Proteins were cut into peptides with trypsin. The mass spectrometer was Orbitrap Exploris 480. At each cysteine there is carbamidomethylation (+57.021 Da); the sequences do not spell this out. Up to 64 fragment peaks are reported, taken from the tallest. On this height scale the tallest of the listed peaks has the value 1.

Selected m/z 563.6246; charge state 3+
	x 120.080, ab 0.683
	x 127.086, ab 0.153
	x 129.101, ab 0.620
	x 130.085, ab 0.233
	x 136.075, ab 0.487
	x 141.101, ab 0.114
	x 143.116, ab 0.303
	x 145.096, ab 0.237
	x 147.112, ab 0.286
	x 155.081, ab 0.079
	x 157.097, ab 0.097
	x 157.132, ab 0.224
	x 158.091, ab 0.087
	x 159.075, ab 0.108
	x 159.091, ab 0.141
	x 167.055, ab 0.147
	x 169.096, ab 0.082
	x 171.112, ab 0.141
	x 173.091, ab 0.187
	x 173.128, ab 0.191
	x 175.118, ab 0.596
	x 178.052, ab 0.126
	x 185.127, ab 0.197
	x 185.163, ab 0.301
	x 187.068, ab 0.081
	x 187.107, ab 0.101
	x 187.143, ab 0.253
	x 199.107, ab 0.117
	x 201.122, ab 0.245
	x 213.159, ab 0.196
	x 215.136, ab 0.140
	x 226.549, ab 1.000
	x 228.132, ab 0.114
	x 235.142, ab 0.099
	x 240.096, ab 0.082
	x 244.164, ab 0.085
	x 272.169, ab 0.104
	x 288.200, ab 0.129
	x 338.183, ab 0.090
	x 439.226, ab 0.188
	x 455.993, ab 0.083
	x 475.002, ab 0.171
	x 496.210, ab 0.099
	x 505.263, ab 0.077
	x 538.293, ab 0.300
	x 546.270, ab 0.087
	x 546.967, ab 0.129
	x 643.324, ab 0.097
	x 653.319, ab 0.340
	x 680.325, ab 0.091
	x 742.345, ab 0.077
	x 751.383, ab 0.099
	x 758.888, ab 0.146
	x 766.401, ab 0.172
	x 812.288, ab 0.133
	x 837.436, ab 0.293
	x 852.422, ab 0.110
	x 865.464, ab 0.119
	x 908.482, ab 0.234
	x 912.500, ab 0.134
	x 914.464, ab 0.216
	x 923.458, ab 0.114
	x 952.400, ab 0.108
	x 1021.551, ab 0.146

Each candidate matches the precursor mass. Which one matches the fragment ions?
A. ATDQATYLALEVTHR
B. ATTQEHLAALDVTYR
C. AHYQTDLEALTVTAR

ATTQEHLAALDVTYR, labeled B. b and y ions matched in the spectrum: 3 for A, 13 for B and 1 for C.

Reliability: 0.99
Assignments: 136.075 Y immonium, 145.096 a2, 155.081 b2-H2O, 158.091 y1-NH3, 173.091 b2, 175.118 y1, 338.183 y2, 439.226 y3, 496.210 int. TQEH, 538.293 y4, 653.319 y5, 758.888 y13²⁺, 766.401 y6, 837.436 y7, 852.422 b8, 908.482 y8, 923.458 b9, 1021.551 y9